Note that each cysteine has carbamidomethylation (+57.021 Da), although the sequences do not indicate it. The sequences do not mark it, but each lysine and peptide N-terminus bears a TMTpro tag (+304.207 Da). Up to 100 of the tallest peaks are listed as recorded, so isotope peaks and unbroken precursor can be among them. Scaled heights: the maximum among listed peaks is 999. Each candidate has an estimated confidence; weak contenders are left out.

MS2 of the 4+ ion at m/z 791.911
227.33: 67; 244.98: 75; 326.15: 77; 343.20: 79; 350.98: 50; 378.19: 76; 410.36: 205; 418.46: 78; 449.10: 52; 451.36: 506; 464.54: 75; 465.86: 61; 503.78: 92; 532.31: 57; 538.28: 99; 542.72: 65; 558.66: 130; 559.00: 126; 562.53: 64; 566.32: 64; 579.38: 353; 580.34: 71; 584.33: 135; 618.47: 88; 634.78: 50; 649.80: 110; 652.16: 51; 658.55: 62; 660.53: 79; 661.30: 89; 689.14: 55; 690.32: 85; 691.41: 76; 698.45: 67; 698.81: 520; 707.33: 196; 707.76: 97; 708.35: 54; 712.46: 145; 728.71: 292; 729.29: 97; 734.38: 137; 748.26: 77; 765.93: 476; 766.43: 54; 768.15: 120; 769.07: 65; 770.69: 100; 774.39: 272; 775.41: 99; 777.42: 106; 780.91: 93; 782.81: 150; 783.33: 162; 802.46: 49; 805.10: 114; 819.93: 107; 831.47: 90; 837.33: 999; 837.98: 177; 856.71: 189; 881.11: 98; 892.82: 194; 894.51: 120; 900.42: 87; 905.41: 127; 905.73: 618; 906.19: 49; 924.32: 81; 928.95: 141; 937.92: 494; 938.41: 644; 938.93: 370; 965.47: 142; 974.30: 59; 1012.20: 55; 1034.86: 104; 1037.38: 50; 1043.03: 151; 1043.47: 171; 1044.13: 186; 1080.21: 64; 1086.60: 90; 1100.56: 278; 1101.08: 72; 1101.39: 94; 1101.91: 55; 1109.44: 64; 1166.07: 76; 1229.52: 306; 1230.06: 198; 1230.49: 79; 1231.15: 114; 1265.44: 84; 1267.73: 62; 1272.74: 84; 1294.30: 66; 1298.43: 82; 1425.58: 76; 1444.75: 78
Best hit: ATLAERPEDDTAVSNPLDEEQQK, probability 99%
Modifications: only the fixed ones
Backbone bonds with an ion: 10 of 22
Source protein: RNA polymerase sigma-70 factor (KY5_5026c, A0A291QEY7)
Position in protein: 185-207
Taxon: Streptomyces formicae
Measured neutral mass: 3163.615 Da
Stretches of unproven order: A1-A4, E5-T11, A12-V13, P16-L17
Peak assignments: 837.33 = b13++ | 938.41 = b15++ | 451.36 = y1 | 579.38 = y2 | 1229.52 = b20++ | 1100.56 = b18++ | 707.33 = y3 | 1043.03 = b17++ | 965.47 = y5 | 928.95 = b15-H2O++ | 881.11 = b14++ | 831.47 = y12++ | 661.30 = b4 | 690.32 = y3-NH3 | 580.34 = y2 M+1

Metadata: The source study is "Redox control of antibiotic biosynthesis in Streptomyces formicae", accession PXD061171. The origin of the sample is Streptomyces formicae. Conditions of this sample: material: whole-cell biomass; medium: SFM agar; time: 5 days growth. Proteolysis was carried out with trypsin. How were the spectra acquired? On Orbitrap Eclipse, using CID. MS2 resolution: low (0.5 m/z tolerance).